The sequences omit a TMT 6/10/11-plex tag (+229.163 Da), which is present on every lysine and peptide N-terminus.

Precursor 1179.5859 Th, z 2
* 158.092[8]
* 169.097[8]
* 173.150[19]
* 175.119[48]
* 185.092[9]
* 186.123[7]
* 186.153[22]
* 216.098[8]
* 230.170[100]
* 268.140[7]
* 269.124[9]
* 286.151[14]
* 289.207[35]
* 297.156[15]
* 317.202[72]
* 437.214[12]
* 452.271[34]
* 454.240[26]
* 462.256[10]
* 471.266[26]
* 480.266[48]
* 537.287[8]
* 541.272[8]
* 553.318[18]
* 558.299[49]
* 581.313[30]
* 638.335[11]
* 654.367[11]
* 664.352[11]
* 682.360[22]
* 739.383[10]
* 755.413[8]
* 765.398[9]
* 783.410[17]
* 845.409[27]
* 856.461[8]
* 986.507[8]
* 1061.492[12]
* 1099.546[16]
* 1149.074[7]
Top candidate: SYTTTTTNVVSEGTESPAQR (99%)
Mods: only the fixed ones
Chemical formula: C95[13C]4H161N26[15N]O39
Backbone bonds with an ion: 11 of 19
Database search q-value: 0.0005
Source protein: TMEM205-like domain-containing protein (KIW84_074683, A0A9D4ZYX6)
Residues the ladder does not order: T6-N8, S11-E12, G13-E15, P17-Q19
Marked peaks: y1 = 175.119 | y4 = 471.266 | y5 = 558.299 | y8 = 845.409 | y10 = 1061.492 | b1 = 317.202 | b2 = 480.266 | b3 = 581.313 | b4 = 682.360 | b5 = 783.410 | b8 = 1099.546 | y1-NH3 = 158.092 | y2-NH3 = 286.151 | y4-NH3 = 454.240 | y5-NH3 = 541.272 | b2-H2O = 462.256 | b4-H2O = 664.352 | b5-H2O = 765.398 | a1 = 289.207 | a2 = 452.271 | a3 = 553.318 | a4 = 654.367 | a5 = 755.413 | internal-PA = 169.097 | internal-SP = 185.092 | internal-TN = 216.098 | internal-PAQ = 297.156 | tag ion = 230.170

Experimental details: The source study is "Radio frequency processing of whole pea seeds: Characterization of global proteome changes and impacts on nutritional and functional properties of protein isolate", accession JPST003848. The material is from Lathyrus oleraceus subsp. oleraceus. Conditions of this sample: material: seed protein isolate. The peptides result from digestion with trypsin. Instrument: Q Exactive (fragmentation by HCD).